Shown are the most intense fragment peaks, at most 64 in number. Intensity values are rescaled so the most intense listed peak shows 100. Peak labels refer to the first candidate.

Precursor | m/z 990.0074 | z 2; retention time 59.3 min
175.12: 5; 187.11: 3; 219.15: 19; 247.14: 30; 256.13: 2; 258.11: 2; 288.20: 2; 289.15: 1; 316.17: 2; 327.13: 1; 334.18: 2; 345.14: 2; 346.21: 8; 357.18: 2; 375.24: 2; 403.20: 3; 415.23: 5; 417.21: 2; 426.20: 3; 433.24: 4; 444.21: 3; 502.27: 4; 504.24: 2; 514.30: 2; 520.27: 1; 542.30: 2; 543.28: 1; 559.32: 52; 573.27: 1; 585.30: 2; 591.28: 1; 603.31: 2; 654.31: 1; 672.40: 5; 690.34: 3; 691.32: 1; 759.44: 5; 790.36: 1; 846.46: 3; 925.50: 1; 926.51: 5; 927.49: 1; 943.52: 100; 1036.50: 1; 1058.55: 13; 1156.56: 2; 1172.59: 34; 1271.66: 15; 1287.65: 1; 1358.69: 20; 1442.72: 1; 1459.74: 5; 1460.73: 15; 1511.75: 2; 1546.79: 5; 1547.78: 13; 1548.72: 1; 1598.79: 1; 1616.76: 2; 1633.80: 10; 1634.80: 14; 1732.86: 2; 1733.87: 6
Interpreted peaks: 175.12 (y(1)+ +R); 288.20 (y(2)+ +L); 375.24 (y(3)+ +S); 559.32 (y(5)+ +PS); 672.40 (y(6)+ +L); 759.44 (y(7)+ +S); 846.46 (y(8)+ +S); 943.52 (y(9)+ +P); 1058.55 (y(10)+ +D); 1172.59 (y(11)+ +N); 1271.66 (y(12)+ +V); 1358.69 (y(13)+ +S); 1459.74 (y(14)+ +T); 1546.79 (y(15)+ +S); 1633.80 (y(16)+ +S); 1732.86 (y(17)+ +V); 247.14 (b(2)+ +FV); 346.21 (b(3)+ +V); 433.24 (b(4)+ +S); 520.27 (b(5)+ +S); 1036.50 (b(10)+); 542.30 (y(5)-NH3+); 925.50 (y(9)-H2O+); 926.51 (y(9)-NH3+); 1442.72 (y(14)-NH3+); 1616.76 (y(16)-NH3+); 415.23 (b(4)-H2O+); 502.27 (b(5)-H2O+); 603.31 (b(6)-H2O+); 690.34 (b(7)-H2O+); 219.15 (a(2)+); 187.11 (VS internal); 327.13 (NDP internal); 426.20 (VNDP internal); 1634.80 (y(16)+ isotope)
Assignment: FVVSSTSVNDPSSLPSSLR
Estimated probability: 0.99
Competing matches: none found
Chemical formula: C85H139N23O31; Calculated mass: 1978.0007 Da; Explained intensity: 84%; Bonds covered: 16 of 18; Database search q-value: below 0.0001; Source protein: Bilirubin oxidase (SMACR_07604, A0A8S9A408); Protein positions: 339-357; Measured neutral mass: 1978.000 Da; Order taken from the database: F1-V2, P15-S16

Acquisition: This one is from Sordaria macrospora. The proteins underwent trypsin digestion.